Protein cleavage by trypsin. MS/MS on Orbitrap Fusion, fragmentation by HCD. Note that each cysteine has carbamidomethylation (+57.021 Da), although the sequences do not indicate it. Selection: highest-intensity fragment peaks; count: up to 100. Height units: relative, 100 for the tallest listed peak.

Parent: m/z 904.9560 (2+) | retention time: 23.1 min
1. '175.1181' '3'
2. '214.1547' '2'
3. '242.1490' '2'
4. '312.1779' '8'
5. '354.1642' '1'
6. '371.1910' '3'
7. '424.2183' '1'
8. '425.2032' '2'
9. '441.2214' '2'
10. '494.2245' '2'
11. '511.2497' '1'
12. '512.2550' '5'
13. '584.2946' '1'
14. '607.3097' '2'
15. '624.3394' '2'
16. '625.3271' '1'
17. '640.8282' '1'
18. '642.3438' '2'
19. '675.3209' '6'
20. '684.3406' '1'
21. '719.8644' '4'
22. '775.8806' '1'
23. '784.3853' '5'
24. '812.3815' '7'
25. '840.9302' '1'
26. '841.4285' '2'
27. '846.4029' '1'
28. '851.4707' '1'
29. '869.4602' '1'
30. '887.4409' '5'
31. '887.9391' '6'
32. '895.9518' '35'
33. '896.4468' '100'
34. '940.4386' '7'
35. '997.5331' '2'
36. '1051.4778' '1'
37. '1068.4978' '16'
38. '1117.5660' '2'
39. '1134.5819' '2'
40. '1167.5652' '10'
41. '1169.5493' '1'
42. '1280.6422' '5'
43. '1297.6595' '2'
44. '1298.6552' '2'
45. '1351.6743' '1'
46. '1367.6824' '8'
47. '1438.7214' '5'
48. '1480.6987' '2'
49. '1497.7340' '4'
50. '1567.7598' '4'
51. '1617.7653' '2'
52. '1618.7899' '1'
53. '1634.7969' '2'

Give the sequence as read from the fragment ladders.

Precursor m/z = 904.9560, charge = 2+, neutral mass = 1807.897 Da.

The y-ion series, read from the C-terminus, with a start of 19.018 (water plus a proton):
y1 175.1181: +156.1003 = R
y2 312.1779: +137.0598 = H
y3 441.2214: +129.0435 = E
y4 512.2550: +71.0336 = A
y5 675.3209: +163.0659 = Y
y6 812.3815: +137.0606 = H
y7 940.4386: +128.0571 = Q
y8 1068.4978: +128.0592 = Q
y9 1167.5652: +99.0674 = V
y10 1280.6422: +113.0770 = L/I
y11 1367.6824: +87.0402 = S
y12 1438.7214: +71.0390 = A
y13 1567.7598: +129.0384 = E
How far from the last y ion to MH+? 241.14 = a gap, perhaps L/I + Q

The b ions, taken from the N-terminus, build up from a proton (1.007):
b2 242.1490: +241.1417 = a gap, perhaps L/I + Q
b3 371.1910: +129.0420 = E
b? 642.3438: +271.1528 = a gap, left open
b? 997.5331: +355.1893 = a gap, left open
b? 1134.5819: +137.0488 = H
b? 1297.6595: +163.0776 = Y
b? 1497.7340: +200.0745 = a gap, perhaps A + E
b? 1634.7969: +137.0629 = H
Between the last b ion and the whole peptide (MH+ - H2O): 156.10 = R

These steps get as far as <241.1417>EASLVQQHYAEHR, leaving the gaps open. L is written for L/I.

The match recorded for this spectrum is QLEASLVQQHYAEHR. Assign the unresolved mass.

241.1417 Da is QL, whose residues add up to 241.143.
The whole peptide comes to 1807.897 Da, against 1807.897 measured.

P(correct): 99%
Fragment ions:
m/z 175.12: y1
m/z 214.15: a2
m/z 242.15: b2
m/z 312.18: y2
m/z 354.16: b3-NH3
m/z 371.19: b3
m/z 424.22: b4-H2O
m/z 425.20: b4-NH3
m/z 441.22: y3
m/z 511.25: b5-H2O
m/z 512.26: y4
m/z 584.29: y9++
m/z 624.34: b6-H2O
m/z 625.33: b6-NH3
m/z 640.83: y10++
m/z 642.34: b6
m/z 675.32: y5
m/z 684.34: y11++
m/z 719.86: y12++
m/z 775.88: y13-NH3++
m/z 784.39: y13++
m/z 812.38: y6
m/z 840.93: y14++
m/z 841.43: y14++ iso1
m/z 851.47: b8-H2O
m/z 895.95: prec-H2O++
m/z 896.45: prec-NH3++
m/z 940.44: y7
m/z 997.53: b9
m/z 1051.48: y8-NH3
m/z 1068.50: y8
m/z 1117.57: b10-NH3
m/z 1134.58: b10
m/z 1167.57: y9
m/z 1280.64: y10
m/z 1297.66: b11
m/z 1298.66: b11 iso1
m/z 1351.67: b12-NH3
m/z 1367.68: y11
m/z 1438.72: y12
m/z 1480.70: b13-NH3
m/z 1497.73: b13
m/z 1567.76: y13
m/z 1617.77: b14-NH3
m/z 1634.80: b14